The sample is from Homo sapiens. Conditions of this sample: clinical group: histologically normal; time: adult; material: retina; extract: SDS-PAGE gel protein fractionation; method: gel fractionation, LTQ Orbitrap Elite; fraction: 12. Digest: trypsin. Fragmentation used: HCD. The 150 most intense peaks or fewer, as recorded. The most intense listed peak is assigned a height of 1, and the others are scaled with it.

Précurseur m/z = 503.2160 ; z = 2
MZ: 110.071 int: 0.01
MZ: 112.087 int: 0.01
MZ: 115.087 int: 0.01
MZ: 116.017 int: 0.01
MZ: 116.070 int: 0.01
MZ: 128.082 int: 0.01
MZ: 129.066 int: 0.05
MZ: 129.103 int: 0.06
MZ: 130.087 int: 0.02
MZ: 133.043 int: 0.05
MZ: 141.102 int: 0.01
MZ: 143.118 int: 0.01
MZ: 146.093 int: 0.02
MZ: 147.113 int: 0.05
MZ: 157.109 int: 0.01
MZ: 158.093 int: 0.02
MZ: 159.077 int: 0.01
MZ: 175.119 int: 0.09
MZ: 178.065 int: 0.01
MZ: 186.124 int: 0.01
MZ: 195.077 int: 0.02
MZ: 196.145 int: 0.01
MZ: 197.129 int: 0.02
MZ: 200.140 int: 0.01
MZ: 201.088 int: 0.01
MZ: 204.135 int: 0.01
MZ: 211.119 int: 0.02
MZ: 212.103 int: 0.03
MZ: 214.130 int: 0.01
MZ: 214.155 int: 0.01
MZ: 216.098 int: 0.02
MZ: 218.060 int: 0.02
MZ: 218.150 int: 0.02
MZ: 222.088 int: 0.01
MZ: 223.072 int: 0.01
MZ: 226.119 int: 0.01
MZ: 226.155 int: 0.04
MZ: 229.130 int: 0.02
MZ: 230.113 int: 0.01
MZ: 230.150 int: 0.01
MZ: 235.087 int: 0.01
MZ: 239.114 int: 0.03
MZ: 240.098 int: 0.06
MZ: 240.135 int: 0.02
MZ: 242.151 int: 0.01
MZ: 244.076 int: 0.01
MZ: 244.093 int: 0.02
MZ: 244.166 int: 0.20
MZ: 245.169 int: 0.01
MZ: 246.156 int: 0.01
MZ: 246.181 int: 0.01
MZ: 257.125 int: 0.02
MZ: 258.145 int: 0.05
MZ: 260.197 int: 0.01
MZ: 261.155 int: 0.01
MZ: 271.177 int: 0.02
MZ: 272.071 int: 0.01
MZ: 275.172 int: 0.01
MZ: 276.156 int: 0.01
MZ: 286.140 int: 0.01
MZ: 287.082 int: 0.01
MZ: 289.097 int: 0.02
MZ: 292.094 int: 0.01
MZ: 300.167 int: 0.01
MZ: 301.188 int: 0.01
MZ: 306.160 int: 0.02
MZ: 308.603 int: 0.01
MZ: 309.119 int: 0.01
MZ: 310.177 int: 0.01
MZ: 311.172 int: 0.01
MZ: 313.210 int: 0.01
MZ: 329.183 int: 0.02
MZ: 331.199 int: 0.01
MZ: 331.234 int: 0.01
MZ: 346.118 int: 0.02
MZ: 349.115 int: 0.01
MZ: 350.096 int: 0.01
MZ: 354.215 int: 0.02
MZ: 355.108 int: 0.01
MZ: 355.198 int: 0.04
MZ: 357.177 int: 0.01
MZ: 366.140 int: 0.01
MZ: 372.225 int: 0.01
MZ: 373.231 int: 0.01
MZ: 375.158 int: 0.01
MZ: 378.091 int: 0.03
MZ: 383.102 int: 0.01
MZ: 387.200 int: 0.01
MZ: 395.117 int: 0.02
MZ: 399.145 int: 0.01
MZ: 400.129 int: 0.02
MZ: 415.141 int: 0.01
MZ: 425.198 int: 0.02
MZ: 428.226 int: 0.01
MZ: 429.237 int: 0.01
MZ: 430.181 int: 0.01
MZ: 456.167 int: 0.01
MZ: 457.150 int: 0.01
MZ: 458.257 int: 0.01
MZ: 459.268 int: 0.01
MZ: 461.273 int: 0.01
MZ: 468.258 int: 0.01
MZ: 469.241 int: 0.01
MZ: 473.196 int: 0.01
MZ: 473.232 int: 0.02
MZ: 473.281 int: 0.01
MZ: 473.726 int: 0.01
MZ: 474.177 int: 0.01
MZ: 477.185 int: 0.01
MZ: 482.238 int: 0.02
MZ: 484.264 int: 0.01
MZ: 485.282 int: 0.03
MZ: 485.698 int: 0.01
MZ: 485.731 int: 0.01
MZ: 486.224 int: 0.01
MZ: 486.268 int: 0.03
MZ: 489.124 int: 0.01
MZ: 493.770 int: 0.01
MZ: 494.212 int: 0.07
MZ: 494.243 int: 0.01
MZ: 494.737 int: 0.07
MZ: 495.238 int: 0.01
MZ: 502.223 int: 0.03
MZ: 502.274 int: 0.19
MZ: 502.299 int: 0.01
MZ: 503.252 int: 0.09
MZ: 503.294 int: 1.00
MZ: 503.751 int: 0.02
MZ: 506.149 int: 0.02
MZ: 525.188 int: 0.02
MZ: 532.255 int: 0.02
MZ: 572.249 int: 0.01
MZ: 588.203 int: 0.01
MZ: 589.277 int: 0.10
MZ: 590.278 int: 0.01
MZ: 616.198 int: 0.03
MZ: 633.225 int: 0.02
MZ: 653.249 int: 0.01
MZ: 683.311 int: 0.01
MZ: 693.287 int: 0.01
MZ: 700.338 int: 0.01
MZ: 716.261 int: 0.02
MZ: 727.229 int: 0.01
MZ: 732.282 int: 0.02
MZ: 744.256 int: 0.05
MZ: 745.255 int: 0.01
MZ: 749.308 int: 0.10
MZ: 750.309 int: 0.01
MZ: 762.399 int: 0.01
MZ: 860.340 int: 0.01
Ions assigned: y1+ +K = 147.113 | y2+ +P = 244.166 | y3+ +Q = 372.225 | y4+ +C(cam) = 532.255 | y5+ +G = 589.277 | y6+ +C(cam) = 749.308 | y6++ = 375.158 | b2+ +QQ = 257.125 | b4+ +C(cam)G = 474.177 | y1-H2O+ = 129.103 | y1-NH3+ = 130.087 | y2-H2O+ = 226.155 | y3-H2O+ = 354.215 | y3-NH3+ = 355.198 | y5-NH3+ = 572.249 | y6-NH3+ = 732.282 | y7-NH3+ = 860.340 | b2-H2O+ = 239.114 | b2-NH3+ = 240.098 | b3-H2O+ = 399.145 | b3-NH3+ = 400.129 | b4-H2O+ = 456.167 | b4-NH3+ = 457.150 | b5-H2O+ = 616.198 | b6-H2O+ = 744.256 | a2+ = 229.130 | precursor-H2O++ = 494.212 | int(QC(cam)G) = 346.118 | int(C(cam)GC(cam)) = 378.091 | int(QC(cam)GC(cam)) = 506.149 | Imm-C(cam) = 133.043 | y2+ iso1 = 245.169 | y5+ iso1 = 590.278 | b6-H2O+ iso1 = 745.255 | y6+ iso1 = 750.309
Possible peptides:
#1 QQC(cam)GC(cam)QPK, probability 99%
Molecular formula: C38H64N14O14S2
Precursor mass error: +0.7 ppm
Matched intensity: 30%
Backbone bonds with an ion: 6 of 7
Taxon: Homo sapiens
Precursor neutral mass: 1004.417 Da
Residues the ladder does not order: none